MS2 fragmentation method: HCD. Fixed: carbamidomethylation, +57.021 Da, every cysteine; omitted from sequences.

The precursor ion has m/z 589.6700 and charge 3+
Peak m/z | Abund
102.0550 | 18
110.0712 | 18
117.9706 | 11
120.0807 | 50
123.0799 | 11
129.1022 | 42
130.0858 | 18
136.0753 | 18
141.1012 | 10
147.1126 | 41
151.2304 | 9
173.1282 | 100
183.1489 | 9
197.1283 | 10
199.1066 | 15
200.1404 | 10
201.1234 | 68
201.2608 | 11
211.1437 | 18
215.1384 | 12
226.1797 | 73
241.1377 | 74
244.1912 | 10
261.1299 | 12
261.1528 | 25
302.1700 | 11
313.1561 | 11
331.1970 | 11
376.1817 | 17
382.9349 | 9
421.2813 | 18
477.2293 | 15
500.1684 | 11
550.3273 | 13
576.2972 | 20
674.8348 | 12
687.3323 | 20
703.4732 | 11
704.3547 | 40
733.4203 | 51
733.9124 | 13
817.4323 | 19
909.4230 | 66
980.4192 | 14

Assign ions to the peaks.
173.13 [a2], 201.12 [b2], 733.42 [y13 2+], 129.10 [y1-H2O], 147.11 [y1], 704.35 [y6], 261.15 [y2], 576.30 [y5], 687.33 [y6-NH3], 817.43 [y7], 421.28 [int. PPLI], 102.06 [immonium E], 211.14 [int. PL], 130.09 [y1-NH3], 376.18 [y3], 477.23 [y4], 199.11 [int. TP], 215.14 [int. LT], 302.17 [b3], 197.13 [int. LT-H2O], 183.15 [int. PL-CO]

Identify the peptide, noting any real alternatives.
SLTPPLIEVLQVTDNK
Conf.: 0.99

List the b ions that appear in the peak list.
b2 and b3.